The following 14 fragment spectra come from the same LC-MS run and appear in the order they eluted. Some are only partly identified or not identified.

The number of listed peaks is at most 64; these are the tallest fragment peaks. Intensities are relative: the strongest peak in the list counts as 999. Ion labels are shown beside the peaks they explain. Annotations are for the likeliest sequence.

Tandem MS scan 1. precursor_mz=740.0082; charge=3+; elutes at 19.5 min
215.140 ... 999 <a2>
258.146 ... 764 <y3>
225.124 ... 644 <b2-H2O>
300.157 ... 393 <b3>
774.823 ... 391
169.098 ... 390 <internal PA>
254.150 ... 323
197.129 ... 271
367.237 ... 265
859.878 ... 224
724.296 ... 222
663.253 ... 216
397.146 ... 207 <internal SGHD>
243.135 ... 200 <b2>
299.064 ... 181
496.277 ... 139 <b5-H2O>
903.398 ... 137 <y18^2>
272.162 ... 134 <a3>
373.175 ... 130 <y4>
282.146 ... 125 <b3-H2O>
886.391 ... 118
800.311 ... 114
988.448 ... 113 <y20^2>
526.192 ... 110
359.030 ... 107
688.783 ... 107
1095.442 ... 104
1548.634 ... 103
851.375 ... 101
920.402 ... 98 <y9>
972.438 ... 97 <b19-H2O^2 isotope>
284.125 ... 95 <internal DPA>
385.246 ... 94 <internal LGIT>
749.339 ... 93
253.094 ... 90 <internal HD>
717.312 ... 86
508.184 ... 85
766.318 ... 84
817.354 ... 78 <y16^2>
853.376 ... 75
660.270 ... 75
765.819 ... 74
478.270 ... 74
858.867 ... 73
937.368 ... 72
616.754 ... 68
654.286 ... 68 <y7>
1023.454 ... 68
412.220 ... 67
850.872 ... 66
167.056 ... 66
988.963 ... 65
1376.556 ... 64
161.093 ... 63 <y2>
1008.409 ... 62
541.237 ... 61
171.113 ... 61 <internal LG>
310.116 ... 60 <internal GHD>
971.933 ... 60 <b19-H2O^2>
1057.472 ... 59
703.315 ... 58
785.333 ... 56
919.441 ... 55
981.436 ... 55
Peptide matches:
* ELGITAGSHSAHHHESGHDPAA (probable, 90%)
Mass error: +3.6 ppm; Neutral mass: 2217.003 Da; Residues whose order the peaks leave open: E1-L2, T5-A6, G7-H13, H14-E15, S16-H18

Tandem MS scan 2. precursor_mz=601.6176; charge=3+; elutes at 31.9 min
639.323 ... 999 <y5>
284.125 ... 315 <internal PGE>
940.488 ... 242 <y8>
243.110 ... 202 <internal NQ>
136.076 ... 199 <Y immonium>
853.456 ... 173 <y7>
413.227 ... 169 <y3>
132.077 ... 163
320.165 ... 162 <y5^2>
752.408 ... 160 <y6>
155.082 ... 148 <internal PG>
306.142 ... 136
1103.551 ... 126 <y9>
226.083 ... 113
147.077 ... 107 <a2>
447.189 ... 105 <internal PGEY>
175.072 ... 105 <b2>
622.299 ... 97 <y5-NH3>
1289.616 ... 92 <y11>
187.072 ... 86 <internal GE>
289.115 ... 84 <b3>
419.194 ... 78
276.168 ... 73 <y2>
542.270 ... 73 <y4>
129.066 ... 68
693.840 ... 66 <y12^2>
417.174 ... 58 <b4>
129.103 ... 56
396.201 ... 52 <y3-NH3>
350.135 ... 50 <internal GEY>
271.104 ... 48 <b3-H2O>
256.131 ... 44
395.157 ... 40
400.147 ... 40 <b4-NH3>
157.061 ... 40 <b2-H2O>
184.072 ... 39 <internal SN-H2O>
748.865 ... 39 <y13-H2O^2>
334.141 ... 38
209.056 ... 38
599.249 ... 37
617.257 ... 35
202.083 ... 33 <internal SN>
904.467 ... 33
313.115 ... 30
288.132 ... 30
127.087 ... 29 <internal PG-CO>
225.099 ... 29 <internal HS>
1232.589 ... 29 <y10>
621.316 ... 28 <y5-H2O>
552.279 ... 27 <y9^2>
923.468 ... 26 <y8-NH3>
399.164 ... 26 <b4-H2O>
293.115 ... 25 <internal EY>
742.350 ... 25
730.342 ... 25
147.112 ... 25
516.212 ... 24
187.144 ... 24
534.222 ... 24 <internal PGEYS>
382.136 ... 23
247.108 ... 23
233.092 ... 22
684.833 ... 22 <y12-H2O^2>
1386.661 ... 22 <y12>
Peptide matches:
* SSNQPGEYSTLPEHSR[+14.0157] (probable, 90%)
Mass error: +4.4 ppm; Neutral mass: 1801.831 Da; Residues whose order the peaks leave open: S15-R16

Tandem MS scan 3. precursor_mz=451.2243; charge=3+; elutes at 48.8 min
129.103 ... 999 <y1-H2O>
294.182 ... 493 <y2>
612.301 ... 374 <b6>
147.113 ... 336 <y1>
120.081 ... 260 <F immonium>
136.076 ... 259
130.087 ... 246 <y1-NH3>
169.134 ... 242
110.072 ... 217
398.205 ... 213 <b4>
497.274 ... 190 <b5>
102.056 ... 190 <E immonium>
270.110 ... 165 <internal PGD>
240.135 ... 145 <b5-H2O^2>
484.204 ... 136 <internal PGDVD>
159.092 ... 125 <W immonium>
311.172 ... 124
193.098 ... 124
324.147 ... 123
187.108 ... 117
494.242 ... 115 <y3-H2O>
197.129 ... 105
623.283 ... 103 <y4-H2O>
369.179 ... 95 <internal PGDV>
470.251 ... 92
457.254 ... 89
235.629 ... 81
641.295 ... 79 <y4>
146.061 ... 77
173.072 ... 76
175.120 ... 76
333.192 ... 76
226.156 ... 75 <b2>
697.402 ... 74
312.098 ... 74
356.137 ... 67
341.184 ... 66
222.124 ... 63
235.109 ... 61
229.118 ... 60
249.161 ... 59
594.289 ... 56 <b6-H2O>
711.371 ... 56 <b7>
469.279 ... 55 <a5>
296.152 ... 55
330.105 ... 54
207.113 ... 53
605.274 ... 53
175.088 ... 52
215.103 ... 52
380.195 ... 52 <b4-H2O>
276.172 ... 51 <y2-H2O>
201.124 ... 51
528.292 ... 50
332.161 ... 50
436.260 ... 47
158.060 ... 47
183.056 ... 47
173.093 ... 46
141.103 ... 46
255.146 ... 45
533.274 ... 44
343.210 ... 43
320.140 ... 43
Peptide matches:
* KPGDVDVEW[+31.9898]FK (probable, 90%)
Mass error: +4.1 ppm; Neutral mass: 1350.651 Da; Residues whose order the peaks leave open: K1-P2, G3-D4, E8-W9

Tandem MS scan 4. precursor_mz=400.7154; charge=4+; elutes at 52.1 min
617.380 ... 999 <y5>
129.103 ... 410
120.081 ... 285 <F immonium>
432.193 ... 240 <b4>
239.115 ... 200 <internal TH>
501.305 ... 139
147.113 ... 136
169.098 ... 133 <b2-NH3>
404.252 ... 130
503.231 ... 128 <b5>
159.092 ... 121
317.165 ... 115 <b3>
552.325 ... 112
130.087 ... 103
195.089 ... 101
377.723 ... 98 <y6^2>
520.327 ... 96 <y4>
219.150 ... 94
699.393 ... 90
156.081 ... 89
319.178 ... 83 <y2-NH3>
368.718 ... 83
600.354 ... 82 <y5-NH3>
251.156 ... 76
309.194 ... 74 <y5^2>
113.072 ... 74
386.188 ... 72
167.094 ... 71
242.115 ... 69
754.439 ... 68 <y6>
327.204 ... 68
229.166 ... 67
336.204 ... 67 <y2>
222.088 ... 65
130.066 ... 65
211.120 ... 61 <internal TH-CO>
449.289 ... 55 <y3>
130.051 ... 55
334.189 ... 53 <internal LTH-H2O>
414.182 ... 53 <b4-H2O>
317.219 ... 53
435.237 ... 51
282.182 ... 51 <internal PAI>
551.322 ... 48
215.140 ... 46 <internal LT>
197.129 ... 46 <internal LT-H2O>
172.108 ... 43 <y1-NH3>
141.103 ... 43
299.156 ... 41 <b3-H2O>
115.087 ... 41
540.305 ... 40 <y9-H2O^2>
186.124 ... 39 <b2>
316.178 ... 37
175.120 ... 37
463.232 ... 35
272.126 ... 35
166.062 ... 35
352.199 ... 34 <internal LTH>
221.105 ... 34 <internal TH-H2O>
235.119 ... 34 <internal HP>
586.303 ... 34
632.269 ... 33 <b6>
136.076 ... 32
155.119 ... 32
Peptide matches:
* KGMDAELTHPAIFR[+14.0157] (probable, 90%)
Mass error: +5.4 ppm; Neutral mass: 1598.832 Da; Residues whose order the peaks leave open: K1-G2, L7-T8, F13-R14

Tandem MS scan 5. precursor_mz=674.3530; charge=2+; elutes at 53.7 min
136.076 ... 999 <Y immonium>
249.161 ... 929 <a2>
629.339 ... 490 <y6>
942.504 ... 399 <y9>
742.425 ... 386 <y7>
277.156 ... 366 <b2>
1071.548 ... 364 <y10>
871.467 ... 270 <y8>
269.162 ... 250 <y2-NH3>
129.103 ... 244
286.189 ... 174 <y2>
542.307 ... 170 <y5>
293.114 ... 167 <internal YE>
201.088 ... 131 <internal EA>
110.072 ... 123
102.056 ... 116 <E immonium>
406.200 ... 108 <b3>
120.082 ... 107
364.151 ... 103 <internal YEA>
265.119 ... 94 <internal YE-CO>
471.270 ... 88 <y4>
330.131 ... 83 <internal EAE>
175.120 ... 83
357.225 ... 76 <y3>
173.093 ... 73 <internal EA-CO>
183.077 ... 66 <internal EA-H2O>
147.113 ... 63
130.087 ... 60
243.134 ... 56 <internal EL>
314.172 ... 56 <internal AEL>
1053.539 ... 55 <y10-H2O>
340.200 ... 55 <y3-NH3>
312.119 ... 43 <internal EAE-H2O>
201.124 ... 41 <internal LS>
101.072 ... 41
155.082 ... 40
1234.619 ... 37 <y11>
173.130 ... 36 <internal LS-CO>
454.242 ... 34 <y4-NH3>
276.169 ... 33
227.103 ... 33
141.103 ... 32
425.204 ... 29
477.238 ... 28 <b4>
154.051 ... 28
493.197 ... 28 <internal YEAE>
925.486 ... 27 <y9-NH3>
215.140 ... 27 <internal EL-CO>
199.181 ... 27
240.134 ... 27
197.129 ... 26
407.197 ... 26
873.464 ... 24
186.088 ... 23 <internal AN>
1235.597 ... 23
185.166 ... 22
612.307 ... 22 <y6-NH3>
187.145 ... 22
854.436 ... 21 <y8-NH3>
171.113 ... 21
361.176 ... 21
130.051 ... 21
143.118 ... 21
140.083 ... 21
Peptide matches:
* LYEAELSANAPR[+14.0157] (possible, 60%)
Neutral mass: 1346.691 Da

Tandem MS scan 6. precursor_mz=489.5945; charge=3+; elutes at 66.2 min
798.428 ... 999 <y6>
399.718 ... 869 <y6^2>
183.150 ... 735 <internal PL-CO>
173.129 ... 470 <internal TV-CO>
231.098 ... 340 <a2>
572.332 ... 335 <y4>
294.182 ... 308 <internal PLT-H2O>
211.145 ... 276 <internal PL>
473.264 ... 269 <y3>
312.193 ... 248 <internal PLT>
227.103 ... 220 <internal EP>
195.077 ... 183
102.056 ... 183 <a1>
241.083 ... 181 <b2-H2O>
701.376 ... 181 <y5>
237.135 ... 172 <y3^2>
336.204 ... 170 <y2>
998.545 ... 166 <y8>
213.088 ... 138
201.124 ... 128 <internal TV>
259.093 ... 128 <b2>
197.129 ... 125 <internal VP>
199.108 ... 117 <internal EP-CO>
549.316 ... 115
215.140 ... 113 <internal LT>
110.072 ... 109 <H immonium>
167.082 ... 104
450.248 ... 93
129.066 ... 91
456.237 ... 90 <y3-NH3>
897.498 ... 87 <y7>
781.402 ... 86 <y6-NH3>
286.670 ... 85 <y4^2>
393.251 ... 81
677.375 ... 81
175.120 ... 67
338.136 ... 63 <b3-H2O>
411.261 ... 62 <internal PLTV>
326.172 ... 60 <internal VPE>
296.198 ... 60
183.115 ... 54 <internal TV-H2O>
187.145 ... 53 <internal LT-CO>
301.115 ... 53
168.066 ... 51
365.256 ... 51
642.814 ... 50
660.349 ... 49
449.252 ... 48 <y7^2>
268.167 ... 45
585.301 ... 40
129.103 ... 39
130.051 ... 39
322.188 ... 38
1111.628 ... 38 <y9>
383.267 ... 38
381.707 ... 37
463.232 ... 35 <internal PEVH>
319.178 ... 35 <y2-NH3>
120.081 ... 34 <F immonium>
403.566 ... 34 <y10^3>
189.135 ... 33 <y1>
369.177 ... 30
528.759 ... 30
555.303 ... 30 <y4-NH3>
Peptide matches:
* EEPLTVPEVHFR[+14.0157] (probable, 85%)
Mass error: +3.5 ppm; Neutral mass: 1465.762 Da; Residues whose order the peaks leave open: none

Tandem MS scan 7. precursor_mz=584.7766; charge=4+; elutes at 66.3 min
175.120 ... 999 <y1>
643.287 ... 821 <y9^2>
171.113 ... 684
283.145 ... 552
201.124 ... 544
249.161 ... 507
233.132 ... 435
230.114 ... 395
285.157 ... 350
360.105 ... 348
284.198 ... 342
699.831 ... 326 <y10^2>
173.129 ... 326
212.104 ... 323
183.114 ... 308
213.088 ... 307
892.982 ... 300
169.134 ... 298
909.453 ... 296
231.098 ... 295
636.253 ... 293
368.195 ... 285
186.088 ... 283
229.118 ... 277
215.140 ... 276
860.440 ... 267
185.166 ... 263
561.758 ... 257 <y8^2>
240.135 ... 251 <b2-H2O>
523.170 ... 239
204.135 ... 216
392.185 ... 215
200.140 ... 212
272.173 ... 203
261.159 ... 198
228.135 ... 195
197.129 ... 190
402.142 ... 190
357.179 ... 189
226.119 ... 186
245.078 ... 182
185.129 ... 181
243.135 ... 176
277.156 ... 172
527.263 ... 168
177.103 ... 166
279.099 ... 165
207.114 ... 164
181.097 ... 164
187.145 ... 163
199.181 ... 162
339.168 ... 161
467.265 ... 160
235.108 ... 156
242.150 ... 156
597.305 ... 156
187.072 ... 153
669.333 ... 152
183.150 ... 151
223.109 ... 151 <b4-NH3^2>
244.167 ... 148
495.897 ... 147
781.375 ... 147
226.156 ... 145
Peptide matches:
* EKFGTPN[+0.9840]YLYC[+57.0215]EEEPFRR (unlikely, 25%)
* EKFGTPNYLYC[+57.0215]EEEPFRR picked at isotope +1 (unlikely, 20%)
The extra dalton could be deamidation or an isotope peak.
Neutral mass: 2335.077 Da

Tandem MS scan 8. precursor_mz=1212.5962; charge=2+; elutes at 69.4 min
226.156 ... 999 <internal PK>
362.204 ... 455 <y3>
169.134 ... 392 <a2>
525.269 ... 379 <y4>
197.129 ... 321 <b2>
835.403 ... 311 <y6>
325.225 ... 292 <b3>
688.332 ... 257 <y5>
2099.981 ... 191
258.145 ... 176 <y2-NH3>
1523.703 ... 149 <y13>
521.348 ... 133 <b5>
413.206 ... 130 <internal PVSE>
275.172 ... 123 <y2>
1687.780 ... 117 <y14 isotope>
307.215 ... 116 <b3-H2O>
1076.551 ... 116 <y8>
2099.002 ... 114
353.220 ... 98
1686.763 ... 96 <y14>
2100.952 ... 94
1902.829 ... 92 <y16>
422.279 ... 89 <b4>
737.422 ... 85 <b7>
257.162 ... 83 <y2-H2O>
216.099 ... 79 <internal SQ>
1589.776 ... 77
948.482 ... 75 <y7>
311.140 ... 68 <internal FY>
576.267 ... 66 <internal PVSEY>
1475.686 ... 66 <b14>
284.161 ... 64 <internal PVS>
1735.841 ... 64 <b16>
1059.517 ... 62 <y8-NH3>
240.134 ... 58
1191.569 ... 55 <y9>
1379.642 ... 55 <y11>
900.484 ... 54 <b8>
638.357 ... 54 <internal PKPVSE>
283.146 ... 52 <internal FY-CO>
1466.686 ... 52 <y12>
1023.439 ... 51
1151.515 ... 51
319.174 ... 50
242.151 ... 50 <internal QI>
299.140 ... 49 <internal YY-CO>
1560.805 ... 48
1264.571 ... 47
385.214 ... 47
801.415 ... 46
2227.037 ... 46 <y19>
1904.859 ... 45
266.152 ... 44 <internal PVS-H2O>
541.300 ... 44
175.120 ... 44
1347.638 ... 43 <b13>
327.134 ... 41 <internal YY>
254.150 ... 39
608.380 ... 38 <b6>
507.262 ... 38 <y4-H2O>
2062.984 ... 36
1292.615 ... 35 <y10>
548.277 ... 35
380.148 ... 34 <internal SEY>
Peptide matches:
* VPKPVSEYGSSTDQIFYYSQK picked at isotope +1 (confident, 99%)
Neutral mass: 2423.178 Da (M+1 peak); Residues whose order the peaks leave open: V1-P2, Q20-K21

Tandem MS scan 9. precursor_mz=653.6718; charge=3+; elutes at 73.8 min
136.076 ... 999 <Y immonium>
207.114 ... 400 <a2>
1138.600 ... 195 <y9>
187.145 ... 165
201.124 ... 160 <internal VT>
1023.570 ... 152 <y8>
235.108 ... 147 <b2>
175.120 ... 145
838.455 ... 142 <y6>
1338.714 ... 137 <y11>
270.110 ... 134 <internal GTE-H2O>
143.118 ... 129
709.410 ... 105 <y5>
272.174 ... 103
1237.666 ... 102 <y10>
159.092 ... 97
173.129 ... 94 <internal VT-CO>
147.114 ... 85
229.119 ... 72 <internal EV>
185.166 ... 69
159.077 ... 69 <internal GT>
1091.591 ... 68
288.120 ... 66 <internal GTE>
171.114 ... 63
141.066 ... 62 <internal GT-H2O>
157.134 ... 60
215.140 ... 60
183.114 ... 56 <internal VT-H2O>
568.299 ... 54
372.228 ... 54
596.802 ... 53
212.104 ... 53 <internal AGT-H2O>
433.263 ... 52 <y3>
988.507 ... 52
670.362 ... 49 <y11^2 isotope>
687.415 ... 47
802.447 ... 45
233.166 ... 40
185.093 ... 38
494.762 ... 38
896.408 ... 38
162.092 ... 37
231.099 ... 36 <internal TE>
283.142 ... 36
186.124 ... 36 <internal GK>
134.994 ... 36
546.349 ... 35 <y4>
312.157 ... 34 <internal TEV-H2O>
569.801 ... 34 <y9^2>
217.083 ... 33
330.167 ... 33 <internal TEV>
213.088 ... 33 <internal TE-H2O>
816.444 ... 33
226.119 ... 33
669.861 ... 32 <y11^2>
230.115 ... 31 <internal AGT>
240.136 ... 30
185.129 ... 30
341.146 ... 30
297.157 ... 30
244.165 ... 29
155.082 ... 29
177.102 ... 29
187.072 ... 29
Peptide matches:
* YAGTEVTVDGKEYLIMR[+14.0157] (possible, 40%)
Neutral mass: 1957.994 Da

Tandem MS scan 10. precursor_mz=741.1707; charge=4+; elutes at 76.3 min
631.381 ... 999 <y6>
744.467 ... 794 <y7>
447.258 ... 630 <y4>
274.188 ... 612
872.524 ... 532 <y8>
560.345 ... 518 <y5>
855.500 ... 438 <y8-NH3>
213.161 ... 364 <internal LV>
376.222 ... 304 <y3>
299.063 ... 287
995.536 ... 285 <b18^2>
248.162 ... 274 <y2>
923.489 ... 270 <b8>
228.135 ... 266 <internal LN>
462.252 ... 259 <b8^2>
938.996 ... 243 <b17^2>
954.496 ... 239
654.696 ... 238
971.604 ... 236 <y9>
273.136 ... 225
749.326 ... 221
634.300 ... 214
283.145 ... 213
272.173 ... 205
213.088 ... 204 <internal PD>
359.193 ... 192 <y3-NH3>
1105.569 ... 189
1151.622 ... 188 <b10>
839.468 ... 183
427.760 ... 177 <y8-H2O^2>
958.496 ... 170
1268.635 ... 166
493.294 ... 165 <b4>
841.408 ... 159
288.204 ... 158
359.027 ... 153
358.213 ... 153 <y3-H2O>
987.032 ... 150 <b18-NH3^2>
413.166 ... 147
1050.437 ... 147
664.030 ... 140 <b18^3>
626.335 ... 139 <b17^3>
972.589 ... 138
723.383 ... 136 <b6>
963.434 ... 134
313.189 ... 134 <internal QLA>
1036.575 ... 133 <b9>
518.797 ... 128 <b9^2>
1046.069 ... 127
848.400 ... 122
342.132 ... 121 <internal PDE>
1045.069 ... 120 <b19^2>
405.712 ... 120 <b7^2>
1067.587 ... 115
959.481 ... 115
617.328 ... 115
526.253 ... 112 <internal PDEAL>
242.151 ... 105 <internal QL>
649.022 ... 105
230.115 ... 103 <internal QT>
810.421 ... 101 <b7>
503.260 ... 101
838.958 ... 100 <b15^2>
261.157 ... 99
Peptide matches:
* KLNHTESLLDKGKPDEALVQLALAQTK picked at isotope +1 (confident, 99%)
Neutral mass: 2960.654 Da (M+1 peak); Residues whose order the peaks leave open: K1-H4, T5-E6, K11-D15, E16-A17, T26-K27

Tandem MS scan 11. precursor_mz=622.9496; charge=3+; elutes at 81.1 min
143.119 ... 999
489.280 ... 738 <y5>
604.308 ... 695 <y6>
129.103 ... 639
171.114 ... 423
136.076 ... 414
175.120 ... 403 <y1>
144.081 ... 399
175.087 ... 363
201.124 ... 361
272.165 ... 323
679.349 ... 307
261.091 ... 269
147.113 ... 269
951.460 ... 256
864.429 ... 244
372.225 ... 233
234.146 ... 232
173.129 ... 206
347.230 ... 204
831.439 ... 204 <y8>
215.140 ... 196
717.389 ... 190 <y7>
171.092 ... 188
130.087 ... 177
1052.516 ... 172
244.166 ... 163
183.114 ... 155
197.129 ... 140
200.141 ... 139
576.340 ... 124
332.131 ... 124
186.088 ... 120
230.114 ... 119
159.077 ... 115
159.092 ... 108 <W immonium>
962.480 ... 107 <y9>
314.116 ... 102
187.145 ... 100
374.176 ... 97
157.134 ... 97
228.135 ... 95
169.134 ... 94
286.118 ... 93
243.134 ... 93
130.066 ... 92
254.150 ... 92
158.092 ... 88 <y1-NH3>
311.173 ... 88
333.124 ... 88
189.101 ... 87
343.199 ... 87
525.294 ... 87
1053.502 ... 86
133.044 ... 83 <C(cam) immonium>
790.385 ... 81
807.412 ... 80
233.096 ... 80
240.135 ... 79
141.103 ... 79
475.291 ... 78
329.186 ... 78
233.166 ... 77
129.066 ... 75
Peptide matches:
* GGGC[+57.0215]QIW[+15.9949]EMNIDGSGLR picked at isotope +1 (possible, 60%)
* GGGC[+57.0215]QIWEM[+15.9949]NIDGSGLR picked at isotope +1 (unlikely, 30%)
The fragments leave the site open.
Neutral mass: 1865.827 Da (M+1 peak)

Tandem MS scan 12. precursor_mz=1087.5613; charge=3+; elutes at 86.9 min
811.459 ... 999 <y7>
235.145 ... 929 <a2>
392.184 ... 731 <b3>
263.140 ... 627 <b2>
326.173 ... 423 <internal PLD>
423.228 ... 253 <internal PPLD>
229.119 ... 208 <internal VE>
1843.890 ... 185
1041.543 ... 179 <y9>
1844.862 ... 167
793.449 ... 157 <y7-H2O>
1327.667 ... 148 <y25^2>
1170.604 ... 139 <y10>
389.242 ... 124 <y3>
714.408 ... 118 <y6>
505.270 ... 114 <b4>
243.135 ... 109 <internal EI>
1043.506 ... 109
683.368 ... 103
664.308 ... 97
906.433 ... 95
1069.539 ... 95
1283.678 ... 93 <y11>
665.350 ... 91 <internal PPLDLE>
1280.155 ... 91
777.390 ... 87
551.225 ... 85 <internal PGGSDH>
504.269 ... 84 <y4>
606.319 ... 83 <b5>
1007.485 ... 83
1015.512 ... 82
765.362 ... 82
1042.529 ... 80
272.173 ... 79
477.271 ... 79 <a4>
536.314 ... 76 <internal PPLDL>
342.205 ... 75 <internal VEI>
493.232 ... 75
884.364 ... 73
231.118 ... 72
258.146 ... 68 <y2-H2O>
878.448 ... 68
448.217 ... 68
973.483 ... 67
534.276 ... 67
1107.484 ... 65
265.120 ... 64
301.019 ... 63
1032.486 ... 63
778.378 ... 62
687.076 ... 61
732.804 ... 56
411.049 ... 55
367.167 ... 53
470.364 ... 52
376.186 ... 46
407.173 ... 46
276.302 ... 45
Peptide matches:
* YVEITPGGSDHIIEHGGTLIETEPPLDLEK picked at isotope +1 (probable, 90%)
Neutral mass: 3259.662 Da (M+1 peak); Residues whose order the peaks leave open: Y1-V2, P6-L19, T22-E23, P25-L26, L28-K30

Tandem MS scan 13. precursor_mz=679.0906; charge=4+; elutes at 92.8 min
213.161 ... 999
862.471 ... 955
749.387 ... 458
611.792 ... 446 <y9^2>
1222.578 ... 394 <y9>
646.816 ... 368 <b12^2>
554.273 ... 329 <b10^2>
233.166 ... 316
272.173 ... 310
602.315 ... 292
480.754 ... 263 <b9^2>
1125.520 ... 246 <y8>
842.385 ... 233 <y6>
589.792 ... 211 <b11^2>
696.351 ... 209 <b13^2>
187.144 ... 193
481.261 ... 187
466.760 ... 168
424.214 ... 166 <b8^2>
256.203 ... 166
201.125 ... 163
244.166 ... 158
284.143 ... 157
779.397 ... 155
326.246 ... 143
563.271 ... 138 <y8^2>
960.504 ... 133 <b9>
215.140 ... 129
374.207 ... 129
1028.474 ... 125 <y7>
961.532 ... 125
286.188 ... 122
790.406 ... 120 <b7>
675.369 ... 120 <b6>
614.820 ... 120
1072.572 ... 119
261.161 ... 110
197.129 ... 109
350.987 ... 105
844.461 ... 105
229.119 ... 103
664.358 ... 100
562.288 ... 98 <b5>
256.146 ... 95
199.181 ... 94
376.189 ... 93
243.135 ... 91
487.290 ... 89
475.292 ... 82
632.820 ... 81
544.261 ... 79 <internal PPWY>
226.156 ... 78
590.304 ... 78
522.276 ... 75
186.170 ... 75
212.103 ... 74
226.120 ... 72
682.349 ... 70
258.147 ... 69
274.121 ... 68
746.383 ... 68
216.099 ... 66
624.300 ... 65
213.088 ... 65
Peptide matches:
* GRPNHIDGLM[+15.9949]ANVVPPWYPEMFR picked at isotope +1 (confident, 99%)
Neutral mass: 2712.333 Da (M+1 peak); Residues whose order the peaks leave open: G1-H5, Y18-R23

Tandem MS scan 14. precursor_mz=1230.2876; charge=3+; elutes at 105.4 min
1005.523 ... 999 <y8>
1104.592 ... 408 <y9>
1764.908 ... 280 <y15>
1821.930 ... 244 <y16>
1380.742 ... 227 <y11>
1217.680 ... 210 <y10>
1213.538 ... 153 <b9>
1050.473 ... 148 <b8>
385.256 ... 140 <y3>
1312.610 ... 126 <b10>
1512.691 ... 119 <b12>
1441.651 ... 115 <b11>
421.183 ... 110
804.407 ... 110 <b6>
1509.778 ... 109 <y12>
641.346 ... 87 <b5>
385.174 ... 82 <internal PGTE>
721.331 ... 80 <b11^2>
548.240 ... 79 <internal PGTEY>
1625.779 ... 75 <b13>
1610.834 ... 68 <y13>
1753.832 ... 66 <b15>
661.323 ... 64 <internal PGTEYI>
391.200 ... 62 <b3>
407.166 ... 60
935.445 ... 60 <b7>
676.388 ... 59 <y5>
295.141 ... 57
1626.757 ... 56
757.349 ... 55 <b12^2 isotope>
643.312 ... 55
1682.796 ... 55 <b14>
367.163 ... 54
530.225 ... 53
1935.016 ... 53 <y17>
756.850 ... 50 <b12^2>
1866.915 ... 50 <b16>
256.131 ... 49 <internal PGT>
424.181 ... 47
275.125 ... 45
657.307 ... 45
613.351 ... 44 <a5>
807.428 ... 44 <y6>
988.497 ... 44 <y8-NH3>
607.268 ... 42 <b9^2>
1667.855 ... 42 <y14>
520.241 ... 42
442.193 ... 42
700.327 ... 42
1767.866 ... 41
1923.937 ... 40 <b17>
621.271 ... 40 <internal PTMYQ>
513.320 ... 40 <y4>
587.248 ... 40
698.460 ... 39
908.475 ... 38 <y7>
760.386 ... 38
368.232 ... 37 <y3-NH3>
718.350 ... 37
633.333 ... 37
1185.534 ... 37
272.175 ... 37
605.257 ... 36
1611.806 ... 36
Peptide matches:
* YLNIHYMDYVEALGALGPGTEYIVPTMYQPIR picked at isotope +1 (confident, 99%)
Neutral mass: 3687.841 Da (M+1 peak); Residues whose order the peaks leave open: Y1-N3, I4-H5, P30-R32

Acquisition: Species in the dataset: Candidatus Kuenenia stuttgartensis and Candidatus Brocadia sapporoensis. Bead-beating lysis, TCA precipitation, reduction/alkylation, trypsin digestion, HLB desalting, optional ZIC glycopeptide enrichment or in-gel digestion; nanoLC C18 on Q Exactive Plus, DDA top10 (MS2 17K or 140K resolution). Sample details: material: enrichment culture biomass. The digestion used trypsin. MS2 fragmentation method: HCD.